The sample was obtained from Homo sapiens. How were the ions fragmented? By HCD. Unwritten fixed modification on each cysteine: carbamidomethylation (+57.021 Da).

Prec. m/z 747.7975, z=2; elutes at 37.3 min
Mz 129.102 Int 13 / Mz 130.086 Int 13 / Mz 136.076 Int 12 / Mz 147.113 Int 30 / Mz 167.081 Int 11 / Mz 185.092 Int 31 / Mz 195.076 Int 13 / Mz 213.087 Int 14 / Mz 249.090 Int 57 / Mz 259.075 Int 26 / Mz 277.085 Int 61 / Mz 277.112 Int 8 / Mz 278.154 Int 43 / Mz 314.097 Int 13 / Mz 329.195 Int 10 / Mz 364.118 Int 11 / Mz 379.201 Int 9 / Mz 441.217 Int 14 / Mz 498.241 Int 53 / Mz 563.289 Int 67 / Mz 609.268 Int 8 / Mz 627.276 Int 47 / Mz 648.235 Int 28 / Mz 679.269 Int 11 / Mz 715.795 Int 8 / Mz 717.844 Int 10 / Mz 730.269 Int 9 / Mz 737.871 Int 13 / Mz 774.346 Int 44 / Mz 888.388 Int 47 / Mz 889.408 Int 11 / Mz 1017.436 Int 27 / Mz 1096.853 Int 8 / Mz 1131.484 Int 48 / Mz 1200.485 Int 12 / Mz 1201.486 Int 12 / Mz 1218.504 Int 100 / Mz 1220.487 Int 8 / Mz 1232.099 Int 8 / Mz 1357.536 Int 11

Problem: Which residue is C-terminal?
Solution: Lysine, written K.

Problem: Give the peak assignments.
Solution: 129.102 = y1-H2O+ | 130.086 = y1-NH3+ | 136.076 = immonium Y | 147.113 = y1+ | 213.087 = b2-CH4SO+ | 249.090 = a2+ | 259.075 = b2-H2O+ | 277.085 = b2+ | 278.154 = y2+ | 364.118 = b3+ | 441.217 = y3+ | 498.241 = y4+ | 609.268 = y5-H2O+ | 627.276 = y5+ | 715.795 = precursor-CH4SO++ | 774.346 = y6+ | 888.388 = y7+ | 1017.436 = y8+ | 1131.484 = y9+ | 1200.485 = y10-H2O+ | 1201.486 = y10-NH3+ | 1218.504 = y10+

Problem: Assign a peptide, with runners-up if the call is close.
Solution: M(ox)ESNENFEGYMK - very high

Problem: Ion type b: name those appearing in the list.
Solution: b2 and b3.

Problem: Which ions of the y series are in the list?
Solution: y1, y2, y3, y4, y5, y6, y7, y8, y9 and y10.

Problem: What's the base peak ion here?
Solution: Ion y10+ is the peak at m/z 1218.504: the last 10 residues (SNENFEGYMK), charge 1+.

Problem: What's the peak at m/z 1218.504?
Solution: m/z 1218.504 is due to y10+, that is, the last 10 residues (SNENFEGYMK), charge 1+.